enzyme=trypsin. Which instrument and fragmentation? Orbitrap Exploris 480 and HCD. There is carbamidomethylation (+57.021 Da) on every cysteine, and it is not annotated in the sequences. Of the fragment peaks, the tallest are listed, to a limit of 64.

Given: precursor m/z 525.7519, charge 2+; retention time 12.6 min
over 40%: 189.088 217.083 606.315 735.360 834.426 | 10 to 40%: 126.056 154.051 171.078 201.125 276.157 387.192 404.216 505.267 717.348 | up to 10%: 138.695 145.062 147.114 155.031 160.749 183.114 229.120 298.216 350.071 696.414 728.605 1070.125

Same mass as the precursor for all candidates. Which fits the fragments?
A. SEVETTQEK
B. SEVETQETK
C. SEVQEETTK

SEVETTQEK, candidate A. Looking at matched b and y ions, we get 8 for A, 6 for B and 4 for C.

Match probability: 99%
Interpreted peaks:
b(2): 217.083
a(2): 189.088
y(6): 735.360
y(7): 834.426
y(5): 606.315
internal EV-CO: 201.125
y(6)-H2O: 717.348
y(4): 505.267
y(2): 276.157
y(3): 404.216
y(3)-NH3: 387.192
internal EV: 229.120
y(1): 147.114